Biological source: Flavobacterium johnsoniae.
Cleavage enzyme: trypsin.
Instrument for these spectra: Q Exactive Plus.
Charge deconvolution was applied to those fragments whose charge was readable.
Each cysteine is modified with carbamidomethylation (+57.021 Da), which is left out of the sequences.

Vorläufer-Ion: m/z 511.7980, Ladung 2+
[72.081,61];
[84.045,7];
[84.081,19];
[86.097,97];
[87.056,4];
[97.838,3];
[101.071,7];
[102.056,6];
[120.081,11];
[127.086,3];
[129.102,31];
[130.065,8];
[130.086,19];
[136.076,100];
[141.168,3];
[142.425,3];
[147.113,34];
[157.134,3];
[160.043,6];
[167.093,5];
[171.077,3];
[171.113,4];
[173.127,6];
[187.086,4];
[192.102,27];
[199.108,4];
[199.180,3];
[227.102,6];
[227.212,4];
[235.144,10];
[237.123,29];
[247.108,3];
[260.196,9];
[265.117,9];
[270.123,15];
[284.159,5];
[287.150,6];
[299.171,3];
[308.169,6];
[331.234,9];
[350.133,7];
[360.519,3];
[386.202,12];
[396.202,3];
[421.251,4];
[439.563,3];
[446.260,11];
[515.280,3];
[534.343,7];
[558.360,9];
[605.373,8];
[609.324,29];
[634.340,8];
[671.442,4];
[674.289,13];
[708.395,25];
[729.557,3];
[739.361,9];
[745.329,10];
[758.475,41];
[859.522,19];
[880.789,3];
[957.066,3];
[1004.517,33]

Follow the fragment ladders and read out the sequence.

The precursor appears at m/z 511.7980 with charge 2+; its neutral mass is 1021.581 Da.

With water plus a proton (19.018) as the starting point, the y ladder from the C-terminus reads:
y1 147.113: +128.095 = K
y2 260.196: +113.083 = L/I
y 558.360: +298.164 = a gap of unknown composition
y 671.442: +113.082 = L/I
y 758.475: +87.033 = S
y 859.522: +101.047 = T
Subtracting the last y ion from MH+: 163.07 = Y

Reading, N- to C-terminus: YTSL<gap 298.164>LK (unresolved stretches are given as masses). Leu and Ile weigh the same, so both are written L.

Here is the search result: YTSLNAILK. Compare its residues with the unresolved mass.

The gap of 298.164 is NAI, calculated 298.164.
Whole peptide: calculated 1021.581 Da, measured 1021.581.

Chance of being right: 0.99
Fragment annotation: 136.076 = imm(Y), 86.097 = imm(L/I), 758.475 = y7, 147.113 = y1, 129.102 = y1-H2O, 237.123 = a2, 859.522 = y8, 130.086 = y1-NH3, 84.081 = imm(K-NH3), 386.202 = int(SLNA), 260.196 = y2, 265.117 = b2, 558.360 = y5, 671.442 = y6, 87.056 = imm(N), 247.108 = b2-H2O, 299.171 = int(LNA)